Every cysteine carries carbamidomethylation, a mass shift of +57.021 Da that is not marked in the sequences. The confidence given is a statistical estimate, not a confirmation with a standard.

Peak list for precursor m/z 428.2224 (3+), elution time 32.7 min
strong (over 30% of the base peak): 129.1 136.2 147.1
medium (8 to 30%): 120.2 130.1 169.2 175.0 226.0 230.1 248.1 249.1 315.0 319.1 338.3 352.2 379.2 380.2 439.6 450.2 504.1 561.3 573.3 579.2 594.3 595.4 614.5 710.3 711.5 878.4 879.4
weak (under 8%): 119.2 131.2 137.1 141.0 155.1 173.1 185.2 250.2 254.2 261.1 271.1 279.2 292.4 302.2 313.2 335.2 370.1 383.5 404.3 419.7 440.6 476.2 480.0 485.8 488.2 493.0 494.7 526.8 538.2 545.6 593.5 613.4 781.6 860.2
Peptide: YLKPAMEAMTK
Confidence in the match: confident, 99%
Mods: none
Chemical formula: C57H95N13O16S2
Cleavages seen: 8 of 10
Source protein: Fructose-1,6-bisphosphate aldolase (fba, A0A1S1NYK5)
Protein positions: 304-314
Measured neutral mass: 1281.645 Da
Order taken from the database: Y1-L2, P4-A5
What each peak is:
y1: 147.1
y2: 248.1
y3: 379.2
y4: 450.2
y5: 579.2
y6: 710.3
y8: 878.4
y8++: 439.6
y9++: 504.1
b5: 573.3
y1-H2O: 129.1
y2-H2O: 230.1
imm Y: 136.2
y8 iso1: 879.4

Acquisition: In terms of species, the sample is from Methylorubrum extorquens PA1. Experimental condition: strain: PA1; material: bacterial cells; setting: in planta (Arabidopsis thaliana phyllosphere). Cleaved with trypsin. The peptide ions were fragmented by HCD; the mass spectrometer was Orbitrap Fusion. Fragment m/z values are accurate only to about 0.5.